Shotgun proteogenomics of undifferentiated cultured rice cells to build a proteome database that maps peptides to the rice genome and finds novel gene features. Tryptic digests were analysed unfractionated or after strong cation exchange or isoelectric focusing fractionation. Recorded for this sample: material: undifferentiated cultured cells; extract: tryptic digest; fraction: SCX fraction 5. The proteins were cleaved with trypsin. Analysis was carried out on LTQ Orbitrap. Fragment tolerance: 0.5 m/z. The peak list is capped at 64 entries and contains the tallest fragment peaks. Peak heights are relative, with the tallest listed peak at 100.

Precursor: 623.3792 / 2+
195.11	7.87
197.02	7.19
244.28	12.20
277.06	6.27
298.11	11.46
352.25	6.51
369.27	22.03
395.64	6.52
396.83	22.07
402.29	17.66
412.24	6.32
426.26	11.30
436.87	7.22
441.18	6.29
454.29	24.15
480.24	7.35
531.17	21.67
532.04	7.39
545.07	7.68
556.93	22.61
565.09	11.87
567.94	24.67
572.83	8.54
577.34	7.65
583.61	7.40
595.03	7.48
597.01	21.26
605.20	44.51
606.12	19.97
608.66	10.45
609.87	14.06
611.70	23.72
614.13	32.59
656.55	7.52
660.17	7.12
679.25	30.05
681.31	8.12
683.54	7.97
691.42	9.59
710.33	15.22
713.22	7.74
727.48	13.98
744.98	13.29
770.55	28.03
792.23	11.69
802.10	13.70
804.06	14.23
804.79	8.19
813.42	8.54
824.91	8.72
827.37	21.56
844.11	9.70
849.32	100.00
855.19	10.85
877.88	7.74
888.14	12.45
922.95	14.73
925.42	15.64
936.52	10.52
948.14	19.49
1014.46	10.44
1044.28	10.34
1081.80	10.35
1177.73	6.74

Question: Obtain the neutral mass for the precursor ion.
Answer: First m/z − 1.00728, then × 2: 1244.744 Da.

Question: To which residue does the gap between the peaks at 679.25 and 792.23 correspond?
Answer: Difference 112.98, in line with leucine or isoleucine (L/I) (residue mass 113.08).

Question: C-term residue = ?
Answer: Lysine, i.e. K.

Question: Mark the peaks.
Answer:
* 402.29 = y4
* 565.09 = y5 +Y
* 679.25 = y6 +N
* 792.23 = y7 +I
* 396.83 = y7²⁺
* 849.32 = y8 +G
* 531.17 = y10²⁺ +LV
* 298.11 = b3 +ALL
* 454.29 = b5 +VG
* 681.31 = b7 +IN
* 827.37 = b8-NH3
* 369.27 = a4
* 426.26 = a5
* 614.13 = precursor-H2O²⁺

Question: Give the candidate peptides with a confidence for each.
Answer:
1. ALLVGINYPGTK, probability 99%

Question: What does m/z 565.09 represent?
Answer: m/z 565.09 is identified as y5, representing the last 5 residues (YPGTK), charge 1+.